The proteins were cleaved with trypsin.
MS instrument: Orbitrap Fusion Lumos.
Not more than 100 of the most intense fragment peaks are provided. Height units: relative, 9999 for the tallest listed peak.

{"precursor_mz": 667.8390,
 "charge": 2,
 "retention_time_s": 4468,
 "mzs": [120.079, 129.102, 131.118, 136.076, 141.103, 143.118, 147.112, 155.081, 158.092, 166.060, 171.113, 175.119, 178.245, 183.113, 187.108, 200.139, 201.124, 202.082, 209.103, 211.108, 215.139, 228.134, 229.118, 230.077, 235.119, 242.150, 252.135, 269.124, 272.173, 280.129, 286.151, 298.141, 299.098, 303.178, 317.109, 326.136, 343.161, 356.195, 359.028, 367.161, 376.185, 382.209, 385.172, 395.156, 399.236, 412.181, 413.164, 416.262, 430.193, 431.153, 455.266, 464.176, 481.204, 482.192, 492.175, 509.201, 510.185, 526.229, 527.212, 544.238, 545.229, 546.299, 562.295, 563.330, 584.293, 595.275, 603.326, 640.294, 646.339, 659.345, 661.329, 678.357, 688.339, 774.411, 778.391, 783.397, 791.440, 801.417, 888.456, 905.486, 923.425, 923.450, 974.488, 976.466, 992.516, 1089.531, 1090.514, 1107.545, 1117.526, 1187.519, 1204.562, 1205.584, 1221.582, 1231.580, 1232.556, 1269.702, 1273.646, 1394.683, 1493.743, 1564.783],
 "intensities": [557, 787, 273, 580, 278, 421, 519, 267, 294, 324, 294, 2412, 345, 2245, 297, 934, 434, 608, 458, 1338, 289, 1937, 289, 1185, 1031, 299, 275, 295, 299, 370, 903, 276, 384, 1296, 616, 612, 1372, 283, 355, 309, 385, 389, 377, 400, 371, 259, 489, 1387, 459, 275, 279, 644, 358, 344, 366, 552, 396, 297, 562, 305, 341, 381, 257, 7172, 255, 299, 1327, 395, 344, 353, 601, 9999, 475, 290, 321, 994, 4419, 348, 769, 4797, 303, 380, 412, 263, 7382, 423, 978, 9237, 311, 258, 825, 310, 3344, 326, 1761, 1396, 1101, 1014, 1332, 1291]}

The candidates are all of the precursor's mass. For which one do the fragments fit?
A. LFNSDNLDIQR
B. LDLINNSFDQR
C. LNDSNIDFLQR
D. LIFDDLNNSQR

Answer: C
Matching b and y ions: 4 for A, 4 for B, 14 for C and 3 for D.

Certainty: near certain, 99%
What each peak is: 175.119 -> y1, 303.178 -> y2, 416.262 -> y3, 563.330 -> y4, 678.357 -> y5, 791.440 -> y6, 905.486 -> y7, 992.516 -> y8, 1107.545 -> y9, 1221.582 -> y10, 228.134 -> b2, 343.161 -> b3, 430.193 -> b4, 544.238 -> b5, 158.092 -> y1-NH3, 286.151 -> y2-NH3, 399.236 -> y3-NH3, 546.299 -> y4-NH3, 661.329 -> y5-NH3, 774.411 -> y6-NH3, 888.456 -> y7-NH3, 1089.531 -> y9-H2O, 1090.514 -> y9-NH3, 1204.562 -> y10-NH3, 211.108 -> b2-NH3, 326.136 -> b3-NH3, 412.181 -> b4-H2O, 413.164 -> b4-NH3, 526.229 -> b5-H2O, 527.212 -> b5-NH3, 640.294 -> b6-NH3, 200.139 -> a2, 201.124 -> int. ID-CO, 202.082 -> int. SN, 229.118 -> int. ID, 230.077 -> int. ND, 242.150 -> int. LQ, 299.098 -> int. NDS-H2O, 317.109 -> int. NDS, 376.185 -> int. IDF, 431.153 -> int. NDSN, 120.079 -> immonium F